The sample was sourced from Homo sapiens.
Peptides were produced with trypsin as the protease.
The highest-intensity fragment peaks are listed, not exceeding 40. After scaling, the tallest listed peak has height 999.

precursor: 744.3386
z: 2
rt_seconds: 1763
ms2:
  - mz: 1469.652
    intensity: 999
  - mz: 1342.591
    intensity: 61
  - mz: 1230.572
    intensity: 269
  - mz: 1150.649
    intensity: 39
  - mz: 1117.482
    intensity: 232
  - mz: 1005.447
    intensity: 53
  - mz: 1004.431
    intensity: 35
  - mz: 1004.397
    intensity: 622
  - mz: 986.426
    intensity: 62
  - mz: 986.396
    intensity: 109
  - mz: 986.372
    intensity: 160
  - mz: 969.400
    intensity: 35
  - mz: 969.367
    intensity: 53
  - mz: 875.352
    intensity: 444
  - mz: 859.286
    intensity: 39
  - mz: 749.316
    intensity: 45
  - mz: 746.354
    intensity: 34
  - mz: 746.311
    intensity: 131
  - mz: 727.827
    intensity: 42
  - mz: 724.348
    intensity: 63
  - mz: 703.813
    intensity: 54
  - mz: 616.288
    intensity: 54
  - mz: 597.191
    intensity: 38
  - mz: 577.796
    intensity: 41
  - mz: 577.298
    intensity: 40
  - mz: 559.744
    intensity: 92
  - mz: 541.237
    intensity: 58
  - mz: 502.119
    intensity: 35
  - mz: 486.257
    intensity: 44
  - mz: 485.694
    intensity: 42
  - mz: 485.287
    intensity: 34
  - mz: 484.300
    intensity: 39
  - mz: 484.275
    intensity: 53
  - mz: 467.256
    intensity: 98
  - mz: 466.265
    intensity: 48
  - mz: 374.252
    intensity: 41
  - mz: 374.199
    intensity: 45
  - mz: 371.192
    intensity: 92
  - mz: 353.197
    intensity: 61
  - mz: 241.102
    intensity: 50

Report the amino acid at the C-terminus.
K, lysine.

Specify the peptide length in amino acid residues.
The peptide has 11 residues.

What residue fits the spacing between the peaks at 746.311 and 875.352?
Taking the difference yields 129.041, in agreement with glutamate (E), residue mass 129.043.

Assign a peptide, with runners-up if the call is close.
1. QELLEEY[Phospho]EQVK - 0.99

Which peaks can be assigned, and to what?
- 1004.397: y7
- 875.352: y6
- 1230.572: y9
- 1117.482: y8
- 746.311: y5
- 986.396: y7-H2O
- 371.192: b3
- 724.348: b6-H2O
- 1342.591: y10-NH3
- 484.275: b4
- 466.265: b4-H2O
- 486.257: y4-NH3
- 502.119: int EEY[Phospho]

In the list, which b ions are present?
b3 and b4.